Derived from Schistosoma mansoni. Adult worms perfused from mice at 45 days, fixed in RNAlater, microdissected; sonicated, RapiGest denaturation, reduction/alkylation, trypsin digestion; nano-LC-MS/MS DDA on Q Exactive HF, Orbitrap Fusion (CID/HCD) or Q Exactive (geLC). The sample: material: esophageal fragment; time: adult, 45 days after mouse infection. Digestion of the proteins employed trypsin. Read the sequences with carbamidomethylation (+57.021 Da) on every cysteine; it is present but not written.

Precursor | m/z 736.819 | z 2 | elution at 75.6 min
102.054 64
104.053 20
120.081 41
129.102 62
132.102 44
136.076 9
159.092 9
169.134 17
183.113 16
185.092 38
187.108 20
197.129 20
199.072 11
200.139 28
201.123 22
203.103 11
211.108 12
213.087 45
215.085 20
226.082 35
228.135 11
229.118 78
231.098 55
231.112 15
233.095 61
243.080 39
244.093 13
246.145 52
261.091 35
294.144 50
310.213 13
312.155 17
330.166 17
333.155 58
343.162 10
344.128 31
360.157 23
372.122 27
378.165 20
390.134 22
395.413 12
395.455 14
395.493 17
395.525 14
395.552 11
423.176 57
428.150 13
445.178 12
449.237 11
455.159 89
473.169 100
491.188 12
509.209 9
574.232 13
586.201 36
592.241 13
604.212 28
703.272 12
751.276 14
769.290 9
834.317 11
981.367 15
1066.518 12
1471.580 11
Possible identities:
#1 EMETMFTEVENI, probability 0.99
PTMs: none; Molecular formula: C62H97N13O24S2; Bond coverage: 5 of 11; Precursor neutral mass: 1471.623 Da; Order taken from the database: E1-M2, T4-F6, T7-E10
Ions assigned: 102.054 is a(1)+ | 104.053 is immonium M | 120.081 is immonium F | 132.102 is y(1)+ | 228.135 is y(2)-H2O+ | 229.118 is y(2)-NH3+ | 233.095 is a(2)+ | 243.080 is b(2)-H2O+ | 246.145 is y(2)+ | 261.091 is b(2)+ | 312.155 is int. TEV-H2O | 330.166 is int. TEV | 343.162 is int. VEN | 360.157 is int. FTE-H2O | 372.122 is b(3)-H2O+ | 378.165 is int. FTE | 390.134 is b(3)+ | 473.169 is b(4)-H2O+ | 509.209 is int. ETMF | 604.212 is b(5)-H2O+ | 751.276 is b(6)-H2O+ | 769.290 is b(6)+ | 981.367 is b(8)-H2O+